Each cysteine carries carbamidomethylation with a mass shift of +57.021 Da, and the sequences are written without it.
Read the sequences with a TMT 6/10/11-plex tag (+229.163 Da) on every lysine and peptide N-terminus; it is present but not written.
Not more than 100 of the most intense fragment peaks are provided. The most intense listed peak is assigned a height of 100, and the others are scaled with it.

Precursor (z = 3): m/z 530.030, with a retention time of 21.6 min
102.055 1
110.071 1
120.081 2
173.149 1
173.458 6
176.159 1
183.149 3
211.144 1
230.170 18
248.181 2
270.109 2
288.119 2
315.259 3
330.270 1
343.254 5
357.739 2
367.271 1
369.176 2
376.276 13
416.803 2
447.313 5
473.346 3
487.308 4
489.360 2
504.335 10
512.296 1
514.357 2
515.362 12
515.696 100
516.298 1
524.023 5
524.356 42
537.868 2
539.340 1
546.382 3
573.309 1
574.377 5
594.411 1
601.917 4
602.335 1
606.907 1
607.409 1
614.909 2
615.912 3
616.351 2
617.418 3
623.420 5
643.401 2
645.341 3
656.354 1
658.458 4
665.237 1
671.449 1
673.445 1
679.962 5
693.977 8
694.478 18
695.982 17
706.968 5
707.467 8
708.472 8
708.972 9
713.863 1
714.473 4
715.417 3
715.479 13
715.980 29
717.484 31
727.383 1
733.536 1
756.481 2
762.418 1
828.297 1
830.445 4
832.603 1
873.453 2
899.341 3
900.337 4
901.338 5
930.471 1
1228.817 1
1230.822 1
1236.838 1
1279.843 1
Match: LQTAVLKK 55%; else LQTALVKK 25%
Labelled peaks (best match):
y1+: 376.28
y2+: 733.54
y2++: 367.27
y4++: 473.35
y7++: 623.42
b1+: 343.25
b4+: 643.40
b7++: 606.91
y7-NH3++: 614.91
a1+: 315.26
parent-H2O+++: 524.02
parent-NH3+++: 524.36
tag ion: 230.17
b7++ isotope: 607.41

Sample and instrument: Species: Homo sapiens. Experimental condition: material: sperm from semen; clinical group: normal. Protein cleavage by trypsin. Run on Orbitrap Fusion, fragmented with HCD.